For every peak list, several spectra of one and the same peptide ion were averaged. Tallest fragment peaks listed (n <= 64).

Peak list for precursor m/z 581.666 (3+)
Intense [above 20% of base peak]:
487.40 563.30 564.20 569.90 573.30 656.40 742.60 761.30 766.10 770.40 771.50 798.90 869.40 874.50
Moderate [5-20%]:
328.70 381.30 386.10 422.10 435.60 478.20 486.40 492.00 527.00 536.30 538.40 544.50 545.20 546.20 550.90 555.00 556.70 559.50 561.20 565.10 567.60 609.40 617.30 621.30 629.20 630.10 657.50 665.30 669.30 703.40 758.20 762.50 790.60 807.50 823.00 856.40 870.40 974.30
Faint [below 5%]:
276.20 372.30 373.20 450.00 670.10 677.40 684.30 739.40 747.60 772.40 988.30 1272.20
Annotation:
ion	m/z
y4	559.50
y5 +P	656.40
y5^2	328.70
y6 +N	770.40
y7 +V	869.40
y7^2	435.60
y8^2 +I	492.00
y10^2 +FQ	629.20
y13^2 +SGE	766.10
b7	761.30
b7^2	381.30
b8 +I	874.50
b9^2 +V	487.40
b10^2 +N	544.50
b13^2 +PWL	742.60
b14^2 +L	798.90
b7-18^2	372.30
b8-18	856.40
b9-18^2	478.20
y5+i	657.50
y6+i	771.50
y7+i	870.40
Proposed sequence: VLSGEFQIVNPWLLK
ID confidence: 99%
Formula: C84H131N19O21; Calculated mass: 1741.9767 Da; Share of listed intensity explained: 60%; From protein: Ribonucleoside-diphosphate reductase large chain (cdc22, P36602); Protein positions: 628-642; Species: Schizosaccharomyces pombe; Residues whose order the peaks leave open: V1-L2, S3-E5, F6-Q7, W12-L13

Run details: The analysed material came from Schizosaccharomyces pombe. Peptide fragmentation: CID. Fragment m/z values are accurate only to about 0.5.